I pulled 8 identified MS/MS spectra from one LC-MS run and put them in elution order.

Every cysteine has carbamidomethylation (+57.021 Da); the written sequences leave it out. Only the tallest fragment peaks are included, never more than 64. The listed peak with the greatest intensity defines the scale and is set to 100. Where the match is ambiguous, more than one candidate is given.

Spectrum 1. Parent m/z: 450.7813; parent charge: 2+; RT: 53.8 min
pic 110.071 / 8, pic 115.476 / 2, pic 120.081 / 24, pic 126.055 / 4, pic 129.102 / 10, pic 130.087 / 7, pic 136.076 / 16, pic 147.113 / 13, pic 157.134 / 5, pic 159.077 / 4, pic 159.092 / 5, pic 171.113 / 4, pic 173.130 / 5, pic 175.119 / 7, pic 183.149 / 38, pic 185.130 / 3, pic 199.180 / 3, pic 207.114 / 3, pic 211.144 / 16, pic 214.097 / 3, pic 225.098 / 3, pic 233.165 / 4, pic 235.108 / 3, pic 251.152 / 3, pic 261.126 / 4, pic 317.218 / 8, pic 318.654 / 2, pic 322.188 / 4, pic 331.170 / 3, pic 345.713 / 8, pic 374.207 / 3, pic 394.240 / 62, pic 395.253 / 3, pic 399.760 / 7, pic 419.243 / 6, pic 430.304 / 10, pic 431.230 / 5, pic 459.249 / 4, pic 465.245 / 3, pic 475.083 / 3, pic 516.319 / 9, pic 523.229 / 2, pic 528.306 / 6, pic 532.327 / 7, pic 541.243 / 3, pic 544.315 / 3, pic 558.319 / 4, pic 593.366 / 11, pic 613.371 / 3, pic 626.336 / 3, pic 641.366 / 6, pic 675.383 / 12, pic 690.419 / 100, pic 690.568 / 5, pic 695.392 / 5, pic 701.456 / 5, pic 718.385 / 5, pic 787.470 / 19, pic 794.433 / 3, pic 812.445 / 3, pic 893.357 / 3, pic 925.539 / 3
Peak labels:
y6 690.419
y7++ 394.240
a2 183.149
y7 787.470
Imm-Y 136.076
b2 211.144
y1 147.113
y5 593.366
y1-H2O 129.102
y4 430.304
y6++ 345.713
y3 317.218
y1-NH3 130.087
b6 641.366
int. PYLG 431.230
int. PY 261.126
int. LG 171.113
int. PYLGL 544.315
int. PYL 374.207
a6 613.371
Best hit: LPPYLGLK (secure)
Theoretical neutral mass: 899.5480 Da
Intensity explained: 63%
From protein: Acetylcholine receptor subunit beta (Chrnb1, P09690)
Location: 354-361

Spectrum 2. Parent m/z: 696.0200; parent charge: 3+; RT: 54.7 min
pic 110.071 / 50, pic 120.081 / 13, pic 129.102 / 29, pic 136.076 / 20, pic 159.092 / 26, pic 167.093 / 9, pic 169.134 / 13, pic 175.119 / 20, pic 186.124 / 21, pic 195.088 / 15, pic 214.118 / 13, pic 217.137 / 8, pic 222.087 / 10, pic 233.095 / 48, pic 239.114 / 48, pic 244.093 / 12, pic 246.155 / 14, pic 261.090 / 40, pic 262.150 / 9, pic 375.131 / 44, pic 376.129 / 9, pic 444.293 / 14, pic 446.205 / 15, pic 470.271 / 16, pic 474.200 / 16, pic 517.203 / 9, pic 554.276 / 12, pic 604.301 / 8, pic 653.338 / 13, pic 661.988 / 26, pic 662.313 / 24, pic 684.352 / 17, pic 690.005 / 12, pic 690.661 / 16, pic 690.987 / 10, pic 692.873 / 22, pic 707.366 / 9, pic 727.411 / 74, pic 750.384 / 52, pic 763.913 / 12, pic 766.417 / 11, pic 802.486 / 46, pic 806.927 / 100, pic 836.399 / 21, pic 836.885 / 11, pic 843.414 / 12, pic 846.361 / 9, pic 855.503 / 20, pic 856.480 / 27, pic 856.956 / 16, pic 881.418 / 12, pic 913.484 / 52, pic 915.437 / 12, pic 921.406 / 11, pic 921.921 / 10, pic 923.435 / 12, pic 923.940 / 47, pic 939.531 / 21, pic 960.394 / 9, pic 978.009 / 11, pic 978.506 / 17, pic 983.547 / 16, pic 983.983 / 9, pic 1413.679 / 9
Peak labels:
y14++ 806.927
y7 727.411
y16++ 913.484
y13++ 750.384
a2 233.095
b3 375.131
b2 261.090
y12++ 692.873
int. NV-CO 186.124
y8 855.503
y1 175.119
y12-NH3++ 684.352
y17++ isotope 978.506
b4 474.200
a4 446.205
y4 444.293
int. NV 214.118
p-H2O+++ 690.005
int. EN 244.093
y17++ 978.009
int. IDQC 517.203
Best hit: MENVIDQCLQKPADVIGR (secure)
Theoretical neutral mass: 2085.0347 Da
Intensity explained: 46%
From protein: Anaphase-promoting complex subunit 4 (Anapc4, Q91W96)
Location: 529-546

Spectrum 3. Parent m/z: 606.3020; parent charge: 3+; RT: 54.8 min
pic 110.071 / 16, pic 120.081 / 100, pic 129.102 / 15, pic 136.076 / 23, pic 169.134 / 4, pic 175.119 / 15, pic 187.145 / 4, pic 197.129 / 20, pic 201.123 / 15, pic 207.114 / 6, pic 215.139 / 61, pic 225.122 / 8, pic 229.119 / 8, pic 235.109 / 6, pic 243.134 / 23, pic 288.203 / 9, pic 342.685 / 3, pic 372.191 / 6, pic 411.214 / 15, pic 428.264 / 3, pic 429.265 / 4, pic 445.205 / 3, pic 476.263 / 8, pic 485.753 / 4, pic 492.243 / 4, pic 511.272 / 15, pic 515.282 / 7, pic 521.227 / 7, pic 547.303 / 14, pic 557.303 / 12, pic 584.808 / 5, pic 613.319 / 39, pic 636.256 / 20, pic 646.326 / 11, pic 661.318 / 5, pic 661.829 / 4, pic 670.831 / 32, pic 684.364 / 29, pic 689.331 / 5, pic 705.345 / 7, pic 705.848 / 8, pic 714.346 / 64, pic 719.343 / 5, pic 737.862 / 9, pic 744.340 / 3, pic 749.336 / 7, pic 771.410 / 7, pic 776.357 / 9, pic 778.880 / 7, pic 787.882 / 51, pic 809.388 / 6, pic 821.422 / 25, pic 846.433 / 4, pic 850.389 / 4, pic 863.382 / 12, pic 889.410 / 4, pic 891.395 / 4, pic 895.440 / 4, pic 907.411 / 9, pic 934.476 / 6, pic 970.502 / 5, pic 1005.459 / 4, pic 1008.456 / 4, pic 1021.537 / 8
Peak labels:
Imm-F 120.081
y13++ 714.346
a2 215.139
y14++ 787.882
y11++ 613.319
y12++ 670.831
y6 684.364
y7 821.422
b2 243.134
Imm-H 110.071
y7++ 411.214
y1 175.119
y9++ 511.272
int. SI 201.123
y5 547.303
y2 288.203
y13-H2O++ isotope 705.848
y9 1021.537
b2-H2O 225.122
y4 476.263
y14-H2O++ 778.880
y13-H2O++ 705.345
b3-H2O 372.191
int. FS 235.109
int. FS-CO 207.114
y10++ 584.808
y12-H2O++ 661.829
y6++ 342.685
Best hit: ELFSDGFSIHHAGMLR (secure)
Theoretical neutral mass: 1815.8726 Da
Intensity explained: 69%
From protein: Activating signal cointegrator 1 complex subunit 3 (Ascc3, E9PZJ8)
Location: 774-789
Likely co-fragmented peptide: KGTDIMYTGTLDCWR, 3+, precursor 606.28. Ions: b5 515.282, y3 521.227, y4 636.256, b6 646.326, y5 749.336, b7 809.388, y6 850.389, y7 907.411, y8 1008.456

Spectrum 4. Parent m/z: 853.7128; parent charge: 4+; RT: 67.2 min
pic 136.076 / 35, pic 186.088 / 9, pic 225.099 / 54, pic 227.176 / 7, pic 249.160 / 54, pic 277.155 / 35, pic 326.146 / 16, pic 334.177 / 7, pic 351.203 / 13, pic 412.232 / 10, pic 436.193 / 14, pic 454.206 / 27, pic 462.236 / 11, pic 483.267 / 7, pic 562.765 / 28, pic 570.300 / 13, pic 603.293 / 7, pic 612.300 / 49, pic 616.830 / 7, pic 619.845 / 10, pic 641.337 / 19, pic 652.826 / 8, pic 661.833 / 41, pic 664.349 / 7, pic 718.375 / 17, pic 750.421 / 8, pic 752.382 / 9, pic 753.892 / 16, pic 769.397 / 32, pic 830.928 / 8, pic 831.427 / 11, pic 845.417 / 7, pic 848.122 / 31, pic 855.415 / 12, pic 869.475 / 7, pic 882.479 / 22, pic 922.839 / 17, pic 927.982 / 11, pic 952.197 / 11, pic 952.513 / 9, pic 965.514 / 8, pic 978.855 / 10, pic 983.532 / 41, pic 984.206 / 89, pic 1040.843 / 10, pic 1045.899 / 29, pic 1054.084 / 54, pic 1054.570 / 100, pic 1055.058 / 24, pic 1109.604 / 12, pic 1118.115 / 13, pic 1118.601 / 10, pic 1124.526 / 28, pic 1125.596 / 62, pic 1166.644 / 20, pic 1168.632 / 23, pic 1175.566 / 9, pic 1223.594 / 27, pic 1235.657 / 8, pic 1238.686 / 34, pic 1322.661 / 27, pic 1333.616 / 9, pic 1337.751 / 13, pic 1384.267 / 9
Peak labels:
y27+++ 984.206
a2 249.160
Imm-Y 136.076
b2 277.155
y29+++ 1045.899
y21++ 1166.644
y25+++ 922.839
y20++ 1118.115
y20-NH3++ 1109.604
b4 462.236
y17-NH3++ 927.982
y10-NH3 1118.601
y8 965.514
y6 750.421
b3 334.177
y11++ 616.830
Best hit: YLGQPSPVTHPHLLRPGEVTPGLSQVEYALR (probable)
Theoretical neutral mass: 3410.8099 Da
Intensity explained: 26%
From protein: Xaa-Pro aminopeptidase 3 (Xpnpep3, B7ZMP1)
Location: 45-75
Likely co-fragmented peptide: SHTQPITTEEVVIAATLQASAHQK, 3+, precursor 854.12. Ions: b2 225.099, b3 326.146, y3 412.232, b4 454.206, y4 483.267, y5 570.300, y6 641.337, y7 769.397, y8 882.479, y9 983.532, y10 1054.570, b10 1124.526, y11 1125.596, b11 1223.594, y12 1238.686, b12 1322.661, y13 1337.751

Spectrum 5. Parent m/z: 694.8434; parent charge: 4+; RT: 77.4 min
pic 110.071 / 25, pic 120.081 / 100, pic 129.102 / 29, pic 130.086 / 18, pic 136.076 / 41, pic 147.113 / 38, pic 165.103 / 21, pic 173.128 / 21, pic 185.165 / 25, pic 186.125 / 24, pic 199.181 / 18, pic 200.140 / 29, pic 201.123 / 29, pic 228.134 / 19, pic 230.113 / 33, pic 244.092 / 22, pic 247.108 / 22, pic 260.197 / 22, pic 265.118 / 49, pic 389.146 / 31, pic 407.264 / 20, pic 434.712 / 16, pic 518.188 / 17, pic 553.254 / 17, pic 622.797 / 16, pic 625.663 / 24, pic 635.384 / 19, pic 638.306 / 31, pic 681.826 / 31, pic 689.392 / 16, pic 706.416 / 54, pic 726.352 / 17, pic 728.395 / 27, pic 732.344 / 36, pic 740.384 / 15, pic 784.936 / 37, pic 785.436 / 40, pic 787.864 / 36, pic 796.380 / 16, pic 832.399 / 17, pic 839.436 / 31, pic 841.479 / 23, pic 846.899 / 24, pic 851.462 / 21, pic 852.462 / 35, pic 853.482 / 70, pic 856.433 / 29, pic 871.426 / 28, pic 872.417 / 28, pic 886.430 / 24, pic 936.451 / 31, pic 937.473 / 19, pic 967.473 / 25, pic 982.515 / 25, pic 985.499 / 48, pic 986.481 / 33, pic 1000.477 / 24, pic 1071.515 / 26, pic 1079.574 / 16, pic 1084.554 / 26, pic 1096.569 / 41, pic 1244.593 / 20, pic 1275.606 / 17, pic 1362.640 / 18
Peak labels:
Imm-F 120.081
b8 985.499
y1 147.113
y14-NH3++ 787.864
y13++ 732.344
y12++ 681.826
y11++ 638.306
y1-H2O 129.102
y7 871.426
y9 1071.515
b9 1084.554
Imm-H 110.071
b8-H2O 967.473
b7 886.430
y15++ 846.899
y8 1000.477
y2 260.197
y12 1362.640
y1-NH3 130.086
y11 1275.606
y14++ 796.380
b7-H2O++ 434.712
y6 740.384
Best hit: FCINHLTVVTQTSGFAEMDHDLLK (secure)
Theoretical neutral mass: 2775.3360 Da
Intensity explained: 37%
From protein: RCC1 and BTB domain-containing protein 2 (Rcbtb2, Q99LJ7)
Location: 514-537

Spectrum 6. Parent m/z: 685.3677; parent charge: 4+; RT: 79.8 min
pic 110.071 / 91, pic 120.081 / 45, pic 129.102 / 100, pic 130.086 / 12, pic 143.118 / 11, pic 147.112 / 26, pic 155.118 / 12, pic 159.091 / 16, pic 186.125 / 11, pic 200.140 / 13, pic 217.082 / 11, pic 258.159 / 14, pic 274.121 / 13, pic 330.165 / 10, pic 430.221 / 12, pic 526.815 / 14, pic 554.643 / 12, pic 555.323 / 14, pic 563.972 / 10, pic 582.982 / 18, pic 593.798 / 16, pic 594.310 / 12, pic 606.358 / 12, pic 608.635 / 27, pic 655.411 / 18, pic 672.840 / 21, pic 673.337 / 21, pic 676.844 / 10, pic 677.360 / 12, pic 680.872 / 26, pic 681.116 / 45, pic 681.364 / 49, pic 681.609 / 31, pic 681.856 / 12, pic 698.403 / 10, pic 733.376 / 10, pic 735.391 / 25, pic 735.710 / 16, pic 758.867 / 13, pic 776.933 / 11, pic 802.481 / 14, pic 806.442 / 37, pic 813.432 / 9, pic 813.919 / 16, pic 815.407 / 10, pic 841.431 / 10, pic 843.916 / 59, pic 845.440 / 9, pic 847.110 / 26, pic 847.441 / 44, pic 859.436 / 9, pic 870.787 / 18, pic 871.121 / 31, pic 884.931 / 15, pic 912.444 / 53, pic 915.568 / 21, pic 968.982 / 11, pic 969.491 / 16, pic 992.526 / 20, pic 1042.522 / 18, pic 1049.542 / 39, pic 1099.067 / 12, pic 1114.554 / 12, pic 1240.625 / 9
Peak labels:
y1-H2O 129.102
Imm-H 110.071
y17++ 843.916
y18++ 912.444
p-NH3++++ isotope 681.364
p-NH3++++ 681.116
Imm-F 120.081
y25+++ isotope 847.441
y10 1049.542
y8 806.442
p-NH3++++ 2nd isotope 681.609
y26+++ isotope 871.121
y18+++ 608.635
p-H2O++++ 680.872
y1 147.112
y25+++ 847.110
y7 735.391
y13++ isotope 673.337
b9 915.568
y13++ 672.840
y9 992.526
b18+++ 582.982
b7 655.411
y26+++ 870.787
y20++ 1042.522
y19++ isotope 969.491
y11++ 593.798
Imm-W 159.091
b8 802.481
b11++ 555.323
b10++ 526.815
b2 200.140
y15++ 758.867
y21++ 1099.067
y6 606.358
y1-NH3 130.086
p-NH3++++ 3rd isotope 681.856
b16++ 776.933
int. DT 217.082
y19++ 968.982
b17+++ 563.972
y16++ 815.407
y24+++ 813.432
Best hit: KATAAVIFLHGLGDTGHGWAEAFAGIK (secure)
Theoretical neutral mass: 2737.4340 Da
Intensity explained: 82%
From protein: Acyl-protein thioesterase 1 (Lypla1, P97823)
Location: 19-45

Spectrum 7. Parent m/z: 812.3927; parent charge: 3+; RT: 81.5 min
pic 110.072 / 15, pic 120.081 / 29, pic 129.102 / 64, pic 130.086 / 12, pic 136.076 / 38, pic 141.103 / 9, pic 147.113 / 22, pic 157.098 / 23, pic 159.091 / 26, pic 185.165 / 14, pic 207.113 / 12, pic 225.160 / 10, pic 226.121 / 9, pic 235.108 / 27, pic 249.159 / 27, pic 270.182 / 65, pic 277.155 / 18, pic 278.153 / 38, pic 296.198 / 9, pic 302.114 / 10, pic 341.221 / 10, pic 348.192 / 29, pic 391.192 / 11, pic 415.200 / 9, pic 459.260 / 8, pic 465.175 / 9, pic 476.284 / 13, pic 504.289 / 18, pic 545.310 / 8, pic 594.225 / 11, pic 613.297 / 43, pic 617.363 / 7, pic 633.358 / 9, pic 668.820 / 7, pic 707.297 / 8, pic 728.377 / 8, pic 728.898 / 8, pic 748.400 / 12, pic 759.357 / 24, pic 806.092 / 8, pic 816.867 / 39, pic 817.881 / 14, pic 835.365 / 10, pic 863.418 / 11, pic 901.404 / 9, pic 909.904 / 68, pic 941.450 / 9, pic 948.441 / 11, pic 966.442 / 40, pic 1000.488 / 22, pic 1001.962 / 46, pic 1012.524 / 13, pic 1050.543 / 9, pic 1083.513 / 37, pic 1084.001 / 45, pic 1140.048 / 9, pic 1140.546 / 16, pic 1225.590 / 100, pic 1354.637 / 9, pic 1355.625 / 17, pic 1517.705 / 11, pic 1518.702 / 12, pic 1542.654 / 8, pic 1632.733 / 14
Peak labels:
y10 1225.590
y14++ 909.904
b3 270.182
a2 129.102
y16++ 1001.962
y10++ 613.297
b16++ 966.442
y13++ 816.867
Imm-Y 136.076
y2 278.153
y17++ 1083.513
int. IYA 348.192
int. IY-CO 249.159
int. YA 235.108
Imm-W 159.091
y12++ 759.357
b2 157.098
y1 147.113
y8 1000.488
int. IY 277.155
b5 504.289
y18++ isotope 1140.546
Imm-H 110.072
y13 1632.733
a5 476.284
int. YA-CO 207.113
y12 isotope 1518.702
y6 748.400
y1-NH3 130.086
int. WDYE 594.225
y12 1517.705
y7 863.418
int. WD 302.114
int. PQ 226.121
y5 633.358
y11 1354.637
int. WDY 465.175
int. LWD 415.200
y18++ 1140.048
y14-NH3++ 901.404
b6 617.363
y11-H2O++ 668.820
Best hit: GVIYALWDYEPQHDDELLMK (secure)
Theoretical neutral mass: 2434.1515 Da
Intensity explained: 79%

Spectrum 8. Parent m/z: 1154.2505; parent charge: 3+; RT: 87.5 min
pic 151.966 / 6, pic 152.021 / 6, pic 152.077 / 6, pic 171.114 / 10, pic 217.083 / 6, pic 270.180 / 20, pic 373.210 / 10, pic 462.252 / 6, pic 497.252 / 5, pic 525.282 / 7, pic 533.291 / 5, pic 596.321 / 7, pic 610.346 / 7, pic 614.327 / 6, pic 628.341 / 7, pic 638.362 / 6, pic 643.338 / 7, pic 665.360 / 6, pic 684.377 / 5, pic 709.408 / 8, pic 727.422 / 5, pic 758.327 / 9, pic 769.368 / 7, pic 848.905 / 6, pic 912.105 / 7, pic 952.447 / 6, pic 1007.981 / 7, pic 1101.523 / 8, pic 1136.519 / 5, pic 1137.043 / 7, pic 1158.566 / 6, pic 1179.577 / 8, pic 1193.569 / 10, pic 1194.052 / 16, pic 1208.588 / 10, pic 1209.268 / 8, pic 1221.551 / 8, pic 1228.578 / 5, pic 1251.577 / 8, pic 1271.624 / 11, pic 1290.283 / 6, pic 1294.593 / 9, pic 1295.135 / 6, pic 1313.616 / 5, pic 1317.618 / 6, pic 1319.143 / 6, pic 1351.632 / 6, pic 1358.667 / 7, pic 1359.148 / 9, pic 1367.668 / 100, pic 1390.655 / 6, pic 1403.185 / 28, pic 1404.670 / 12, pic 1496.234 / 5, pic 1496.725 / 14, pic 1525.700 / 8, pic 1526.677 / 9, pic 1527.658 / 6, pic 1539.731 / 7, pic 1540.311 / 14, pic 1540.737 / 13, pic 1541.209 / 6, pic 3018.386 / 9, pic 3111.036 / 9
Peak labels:
y26++ 1367.668
y27++ 1403.185
b3 270.180
y28++ isotope 1496.725
y11 1271.624
b2 171.114
y26-NH3++ 1359.148
b7-H2O 709.408
y26-H2O++ 1358.667
y29++ 1539.731
y25++ 1319.143
b6-H2O 638.362
y4 462.252
y5 533.291
y28++ 1496.234
y9-H2O++ 497.252
b7 727.422
Best hit: AVVLSWAPPVGLSCGPHGGLSFPYSYEVALSDK (probable)
Theoretical neutral mass: 3459.7173 Da
Intensity explained: 42%
From protein: Fibronectin type III domain-containing protein 3B (Fndc3b, Q6NWW9)
Location: 294-326

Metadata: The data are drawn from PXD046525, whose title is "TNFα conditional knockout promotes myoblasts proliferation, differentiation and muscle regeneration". The sample under study is from Mus musculus. The sample: material: primary myoblasts; genotype: floxed control (Tnf flox); time: 2 days differentiation; extract: nuclear protein fraction. The proteins had been digested by trypsin. Spectra were recorded on Orbitrap Exploris 480 using HCD fragmentation.